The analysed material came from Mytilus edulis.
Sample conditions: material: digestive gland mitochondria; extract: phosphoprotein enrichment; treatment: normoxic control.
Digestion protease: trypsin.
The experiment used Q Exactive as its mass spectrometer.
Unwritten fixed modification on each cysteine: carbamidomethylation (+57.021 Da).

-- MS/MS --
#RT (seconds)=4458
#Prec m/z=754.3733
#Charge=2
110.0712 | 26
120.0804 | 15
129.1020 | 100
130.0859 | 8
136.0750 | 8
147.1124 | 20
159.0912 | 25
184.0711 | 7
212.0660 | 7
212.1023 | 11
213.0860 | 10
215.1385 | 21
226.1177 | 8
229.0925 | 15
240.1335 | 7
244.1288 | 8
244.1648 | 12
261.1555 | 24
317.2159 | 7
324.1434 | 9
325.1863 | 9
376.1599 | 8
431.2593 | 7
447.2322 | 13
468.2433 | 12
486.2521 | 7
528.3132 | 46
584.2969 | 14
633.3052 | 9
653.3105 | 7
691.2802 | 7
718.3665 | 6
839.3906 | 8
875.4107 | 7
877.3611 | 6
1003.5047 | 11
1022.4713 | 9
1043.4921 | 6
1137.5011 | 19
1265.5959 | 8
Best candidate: ELKDFYQHWNK, firm
Chemical formula: C71H98N18O19 | Theoretical neutral mass: 1506.7256 Da | Mass error: +4.3 ppm | Intensity explained: 65% | Cleavages seen: 8 of 10 | From protein: Microtubule-associated protein futsch,Electromotor neuron-associated protein 2 (MEDL_48354, A0A8S3TQ29) | Position in protein: 402-412 | Protein's organism: Mytilus edulis | Observed mass: 1506.732 Da | Order taken from the database: E1-L2, Y6-Q7
Peak identities: 147.1124 -> y1, 261.1555 -> y2, 447.2322 -> y3, 584.2969 -> y4, 875.4107 -> y6, 1022.4713 -> y7, 1137.5011 -> y8, 1265.5959 -> y9, 633.3052 -> y9^2, 486.2521 -> b4, 129.1020 -> y1-18, 130.0859 -> y1-17, 244.1288 -> y2-17, 468.2433 -> b4-18, 1043.4921 -> b8-18, 215.1385 -> a2, 324.1434 -> int HW, 110.0712 -> imm(H), 120.0804 -> imm(F), 136.0750 -> imm(Y), 159.0912 -> imm(W)